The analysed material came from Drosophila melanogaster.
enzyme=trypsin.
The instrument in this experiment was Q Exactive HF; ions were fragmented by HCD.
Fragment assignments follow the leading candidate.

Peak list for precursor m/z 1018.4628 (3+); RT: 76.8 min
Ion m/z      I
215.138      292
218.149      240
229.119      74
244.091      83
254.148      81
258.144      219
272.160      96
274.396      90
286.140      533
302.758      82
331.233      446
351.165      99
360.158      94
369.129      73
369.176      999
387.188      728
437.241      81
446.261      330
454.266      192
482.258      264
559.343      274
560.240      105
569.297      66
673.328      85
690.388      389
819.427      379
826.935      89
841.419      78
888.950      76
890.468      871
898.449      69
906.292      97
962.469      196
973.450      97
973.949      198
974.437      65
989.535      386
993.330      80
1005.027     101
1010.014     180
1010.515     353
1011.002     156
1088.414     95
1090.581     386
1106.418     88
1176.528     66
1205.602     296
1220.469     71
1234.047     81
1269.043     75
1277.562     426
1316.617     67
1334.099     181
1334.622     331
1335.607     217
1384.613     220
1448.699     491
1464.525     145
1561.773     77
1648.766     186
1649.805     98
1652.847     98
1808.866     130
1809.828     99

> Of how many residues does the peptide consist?
Residue count: 27.

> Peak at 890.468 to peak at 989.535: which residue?
The spacing of 99.067 matches valine (V), whose residue mass is 99.068.

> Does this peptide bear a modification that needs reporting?
Yes, report carbamidomethylation on C12.

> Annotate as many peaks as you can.
| m/z | ion |
|---|---|
| 218.149 | y2 |
| 331.233 | y3 |
| 446.261 | y4 |
| 559.343 | y5 |
| 690.388 | y6 |
| 819.427 | y7 |
| 890.468 | y8 |
| 989.535 | y9 |
| 1090.581 | y10 |
| 1205.602 | y11 |
| 1448.699 | y13 |
| 1561.773 | y14 |
| 1808.866 | y16 |
| 973.450 | y17 2+ |
| 1176.528 | y20 2+ |
| 1234.047 | y21 2+ |
| 1277.562 | y22 2+ |
| 1334.099 | y23 2+ |
| 1384.613 | y24 2+ |
| 286.140 | b3 |
| 387.188 | b4 |
| 1269.043 | y22-NH3 2+ |
| 369.176 | b4-H2O |
| 482.258 | b5-H2O |
| 569.297 | b6-H2O |
| 258.144 | a3 |
| 215.138 | int LT |
| 229.119 | int LD |
| 244.091 | int NE |
| 254.148 | int GLT-H2O |
| 272.160 | int GLT |
| 360.158 | int MLD |
| 973.949 | y17 2+ isotope |

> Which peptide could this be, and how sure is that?
DGLTLSDYNEHC[Carbamidomethyl]SINEDTVAEMLDLAK
Probability: 99%

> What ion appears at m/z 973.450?
m/z 973.450, ion y17 2+, the last 17 residues (HCSINEDTVAEMLDLAK), charge 2+.

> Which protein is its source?
26S proteasome non-ATPase regulatory subunit 14 (Rpn11, Q9V3H2), residues 225 to 251.